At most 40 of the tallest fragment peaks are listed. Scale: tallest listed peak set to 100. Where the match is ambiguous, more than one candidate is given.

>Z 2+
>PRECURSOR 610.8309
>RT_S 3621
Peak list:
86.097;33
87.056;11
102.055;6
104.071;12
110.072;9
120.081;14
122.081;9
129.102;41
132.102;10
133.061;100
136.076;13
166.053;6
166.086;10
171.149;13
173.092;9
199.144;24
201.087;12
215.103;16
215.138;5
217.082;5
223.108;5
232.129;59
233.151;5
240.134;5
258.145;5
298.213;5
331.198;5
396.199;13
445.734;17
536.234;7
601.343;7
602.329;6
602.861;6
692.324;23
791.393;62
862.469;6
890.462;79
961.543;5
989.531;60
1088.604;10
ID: KEYDGVVVVVN, probability 0.99
Chemical formula: C55H89N13O18
Intensity explained: 72%
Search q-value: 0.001
Measured neutral mass: 1219.647 Da
Stretches of unproven order: K1-E2, Y3-D4, G5-V6
Peak assignments:
Imm-N: 87.056
Imm-E: 102.055
y1: 133.061
Imm-Y: 136.076
int(VV-CO): 171.149
int(VV): 199.144
y2-NH3: 215.103
y2: 232.129
b2-H2O: 240.134
b2: 258.145
int(VVV): 298.213
y3: 331.198
b7 2+: 396.199
b8 2+: 445.734
b4: 536.234
b6: 692.324
b7: 791.393
a8: 862.469
b8: 890.462
b9: 989.531
b10: 1088.604

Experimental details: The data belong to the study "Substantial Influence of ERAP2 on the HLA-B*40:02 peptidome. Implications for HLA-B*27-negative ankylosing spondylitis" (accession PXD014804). Derived from Homo sapiens. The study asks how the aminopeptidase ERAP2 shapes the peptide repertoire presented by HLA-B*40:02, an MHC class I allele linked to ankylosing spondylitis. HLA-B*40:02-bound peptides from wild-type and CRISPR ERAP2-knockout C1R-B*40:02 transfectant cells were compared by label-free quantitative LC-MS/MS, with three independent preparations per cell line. Conditions of this sample: strain: HMy2.C1R transfected with HLA-B*40:02; material: B lymphoblastoid cells; extract: HLA class I-bound peptides (W6/32 immunoaffinity, acid elution). The samples were not digested with a protease. Note that the data were acquired on Q Exactive with HCD fragmentation.